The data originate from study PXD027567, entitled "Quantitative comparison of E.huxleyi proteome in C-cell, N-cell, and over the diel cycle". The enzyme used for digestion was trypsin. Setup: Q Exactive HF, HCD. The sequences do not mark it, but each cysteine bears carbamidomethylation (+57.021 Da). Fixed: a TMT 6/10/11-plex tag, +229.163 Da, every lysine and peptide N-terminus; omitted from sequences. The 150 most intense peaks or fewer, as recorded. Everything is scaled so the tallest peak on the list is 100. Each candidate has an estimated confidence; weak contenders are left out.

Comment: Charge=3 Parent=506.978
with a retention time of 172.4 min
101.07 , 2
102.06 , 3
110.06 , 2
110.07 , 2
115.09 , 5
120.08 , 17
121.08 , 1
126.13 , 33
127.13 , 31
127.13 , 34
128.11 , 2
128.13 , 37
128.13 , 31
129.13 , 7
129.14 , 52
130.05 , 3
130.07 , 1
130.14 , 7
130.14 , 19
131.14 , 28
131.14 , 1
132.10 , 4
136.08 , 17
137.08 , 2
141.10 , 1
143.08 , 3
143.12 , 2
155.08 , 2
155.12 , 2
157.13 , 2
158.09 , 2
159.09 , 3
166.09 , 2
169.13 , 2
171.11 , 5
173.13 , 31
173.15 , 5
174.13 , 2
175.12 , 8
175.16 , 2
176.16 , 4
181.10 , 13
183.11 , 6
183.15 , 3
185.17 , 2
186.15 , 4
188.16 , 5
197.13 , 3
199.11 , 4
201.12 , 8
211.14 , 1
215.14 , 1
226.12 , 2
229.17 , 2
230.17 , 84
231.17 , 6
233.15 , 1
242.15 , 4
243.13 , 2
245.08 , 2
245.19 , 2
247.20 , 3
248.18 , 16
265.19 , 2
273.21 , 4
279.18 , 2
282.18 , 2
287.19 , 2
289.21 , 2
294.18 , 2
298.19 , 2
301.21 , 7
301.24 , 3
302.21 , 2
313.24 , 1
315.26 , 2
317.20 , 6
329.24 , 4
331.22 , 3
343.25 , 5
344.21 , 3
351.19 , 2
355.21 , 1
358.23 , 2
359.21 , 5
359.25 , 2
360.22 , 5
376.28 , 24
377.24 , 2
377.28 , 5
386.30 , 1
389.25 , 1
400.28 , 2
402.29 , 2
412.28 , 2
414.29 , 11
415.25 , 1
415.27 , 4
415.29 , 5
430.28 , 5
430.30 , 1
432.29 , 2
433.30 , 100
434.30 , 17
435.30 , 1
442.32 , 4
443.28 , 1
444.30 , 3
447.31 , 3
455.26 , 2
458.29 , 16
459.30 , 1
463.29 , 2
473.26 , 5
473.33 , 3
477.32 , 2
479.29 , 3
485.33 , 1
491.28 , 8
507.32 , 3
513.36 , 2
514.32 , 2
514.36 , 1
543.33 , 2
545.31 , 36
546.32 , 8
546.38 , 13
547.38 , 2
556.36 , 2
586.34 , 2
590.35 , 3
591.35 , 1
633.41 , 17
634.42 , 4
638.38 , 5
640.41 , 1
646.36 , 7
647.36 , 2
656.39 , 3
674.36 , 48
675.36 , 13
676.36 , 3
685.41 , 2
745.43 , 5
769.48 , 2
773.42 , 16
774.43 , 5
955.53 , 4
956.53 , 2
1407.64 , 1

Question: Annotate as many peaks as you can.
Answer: y1 +K at 376.28; y2 +G at 433.30; y3 +I at 546.38; y4 +S at 633.41; b1 +S at 317.20; b2 +L at 430.28; b3 +D at 545.31; b4 +E at 674.36; b5 +V at 773.42; y1-NH3 at 359.25; y7-NH3 2+ at 479.29; b2-H2O at 412.28; b7-H2O at 955.53; a1 at 289.21; a2 at 402.29; a4 at 646.36; a5 at 745.43; E immonium at 102.06; intact tag at 230.17; reporter at 126.13; reporter at 127.13; reporter at 127.13; reporter at 128.13; reporter at 128.13; reporter at 129.13; reporter at 129.14; reporter at 130.14; reporter at 130.14; reporter at 131.14; reporter at 131.14; intact tag isotope at 231.17; y1 isotope at 377.28; y2 isotope at 434.30; y2 2nd isotope at 435.30; b3 isotope at 546.32; y3 isotope at 547.38; y4 isotope at 634.42; a4 isotope at 647.36; b4 isotope at 675.36; b4 2nd isotope at 676.36; b5 isotope at 774.43; b7-H2O isotope at 956.53

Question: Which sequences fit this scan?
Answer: SLDEVISIGK (prob. 0.99)

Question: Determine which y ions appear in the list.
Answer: y1, y2, y3 and y4.